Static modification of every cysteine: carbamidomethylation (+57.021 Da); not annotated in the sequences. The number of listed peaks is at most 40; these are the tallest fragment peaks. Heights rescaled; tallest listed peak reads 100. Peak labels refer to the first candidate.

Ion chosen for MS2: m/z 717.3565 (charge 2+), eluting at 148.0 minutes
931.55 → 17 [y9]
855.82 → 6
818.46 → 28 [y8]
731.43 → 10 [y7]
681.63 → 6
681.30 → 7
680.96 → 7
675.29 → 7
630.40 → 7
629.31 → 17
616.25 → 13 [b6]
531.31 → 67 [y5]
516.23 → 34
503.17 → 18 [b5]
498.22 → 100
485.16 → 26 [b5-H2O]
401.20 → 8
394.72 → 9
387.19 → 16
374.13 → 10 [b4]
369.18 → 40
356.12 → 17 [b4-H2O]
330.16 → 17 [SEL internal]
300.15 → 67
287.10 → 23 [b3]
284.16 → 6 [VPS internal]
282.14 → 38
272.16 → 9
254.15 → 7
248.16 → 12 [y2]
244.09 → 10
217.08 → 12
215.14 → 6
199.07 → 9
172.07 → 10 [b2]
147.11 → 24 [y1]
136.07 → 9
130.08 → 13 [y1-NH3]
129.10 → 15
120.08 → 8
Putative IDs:
1. [Carbamyl]-GADSELSTVPSVTK 99%
Elemental formula: C59H100N16O25; Explained intensity: 41%; Protein's organism: Homo sapiens; Measured neutral mass: 1432.698 Da; Residues whose order the peaks leave open: G1-A2, T8-V9, P10-V12

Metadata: The origin of the sample is Homo sapiens. The protease here was trypsin. MS2 fragmentation method: HCD.